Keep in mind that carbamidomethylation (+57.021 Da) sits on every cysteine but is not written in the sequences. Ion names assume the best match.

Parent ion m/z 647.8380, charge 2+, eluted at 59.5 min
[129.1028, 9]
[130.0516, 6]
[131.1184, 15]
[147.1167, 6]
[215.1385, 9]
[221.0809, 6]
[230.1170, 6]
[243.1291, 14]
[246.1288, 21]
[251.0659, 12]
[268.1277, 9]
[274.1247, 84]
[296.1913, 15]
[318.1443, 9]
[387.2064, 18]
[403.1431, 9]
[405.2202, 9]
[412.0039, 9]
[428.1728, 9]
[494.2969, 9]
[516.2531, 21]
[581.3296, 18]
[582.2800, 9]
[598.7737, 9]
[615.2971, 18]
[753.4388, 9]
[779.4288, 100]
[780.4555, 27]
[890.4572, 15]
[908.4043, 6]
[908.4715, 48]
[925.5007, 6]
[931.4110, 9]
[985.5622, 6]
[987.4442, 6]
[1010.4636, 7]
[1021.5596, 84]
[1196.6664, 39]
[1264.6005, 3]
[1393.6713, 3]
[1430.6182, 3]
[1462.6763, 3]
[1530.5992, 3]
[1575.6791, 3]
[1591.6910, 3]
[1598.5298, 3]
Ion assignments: 494.30 = y4 | 581.33 = y5 | 779.43 = y7 | 908.47 = y8 | 1021.56 = y9 | 274.12 = b2 | 387.21 = b3 | 516.25 = b4 | 129.10 = y1-H2O | 890.46 = y8-H2O | 246.13 = a2
Rank 1: LCLEPTSFTVK
How sure: confident
Modified residues: only the fixed ones
Molecular formula: C58H95N13O18S
Theoretical neutral mass: 1293.6639 Da
Cleavages seen: 5 of 10
Measured neutral mass: 1293.661 Da

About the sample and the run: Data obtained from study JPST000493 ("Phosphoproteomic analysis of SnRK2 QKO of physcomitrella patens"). The study looks for phosphoproteins that act downstream of SnRK2 protein kinases in abscisic acid (ABA) signalling in the moss Physcomitrella patens. Phosphoproteomes of a SnRK2 quadruple knockout mutant were measured by label-free LC-MS/MS, presumably alongside wild type. Conditions of this sample: organism: Physcomitrella patens. Protease for the digest: trypsin. The measurements were made on TripleTOF 5600.